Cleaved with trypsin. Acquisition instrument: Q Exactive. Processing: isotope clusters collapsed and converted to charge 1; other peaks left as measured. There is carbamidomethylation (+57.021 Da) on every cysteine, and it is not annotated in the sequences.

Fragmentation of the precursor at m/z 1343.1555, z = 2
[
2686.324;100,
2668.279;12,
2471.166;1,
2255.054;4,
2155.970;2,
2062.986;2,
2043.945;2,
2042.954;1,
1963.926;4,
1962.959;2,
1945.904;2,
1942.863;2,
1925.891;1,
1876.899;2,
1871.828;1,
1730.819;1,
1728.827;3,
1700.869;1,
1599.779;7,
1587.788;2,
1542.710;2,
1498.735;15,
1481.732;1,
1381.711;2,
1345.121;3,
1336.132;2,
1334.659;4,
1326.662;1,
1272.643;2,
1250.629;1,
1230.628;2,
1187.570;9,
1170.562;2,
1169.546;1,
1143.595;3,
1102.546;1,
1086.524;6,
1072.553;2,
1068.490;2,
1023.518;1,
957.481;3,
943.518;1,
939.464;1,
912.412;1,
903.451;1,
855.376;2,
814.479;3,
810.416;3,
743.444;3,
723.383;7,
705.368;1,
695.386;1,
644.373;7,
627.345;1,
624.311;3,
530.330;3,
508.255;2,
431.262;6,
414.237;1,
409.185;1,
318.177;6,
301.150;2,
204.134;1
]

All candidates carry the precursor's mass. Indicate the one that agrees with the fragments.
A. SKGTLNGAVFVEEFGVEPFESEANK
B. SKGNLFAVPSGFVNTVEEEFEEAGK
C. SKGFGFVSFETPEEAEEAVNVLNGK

Option C: SKGFGFVSFETPEEAEEAVNVLNGK. Tally of matched b and y ions: 0 for A, 1 for B and 25 for C.

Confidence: near certain
Ion assignments:
| m/z | ion |
|---|---|
| 204.134 | y2 |
| 301.150 | y3-NH3 |
| 318.177 | y3 |
| 409.185 | internal GFGF |
| 414.237 | y4-NH3 |
| 431.262 | y4 |
| 530.330 | y5 |
| 624.311 | b6 |
| 627.345 | y6-NH3 |
| 644.373 | y6 |
| 695.386 | a7 |
| 705.368 | b7-H2O |
| 723.383 | b7 |
| 743.444 | y7 |
| 810.416 | b8 |
| 814.479 | y8 |
| 939.464 | b9-H2O |
| 943.518 | y9 |
| 957.481 | b9 |
| 1072.553 | y10 |
| 1086.524 | b10 |
| 1143.595 | y11 |
| 1187.570 | b11 |
| 1272.643 | y12 |
| 1498.735 | y14 |
| 1542.710 | b14 |
| 1599.779 | y15 |
| 1728.827 | y16 |
| 1871.828 | b17 |
| 1942.863 | b18 |
| 1945.904 | y18-NH3 |
| 2155.970 | b20 |
| 2255.054 | b21 |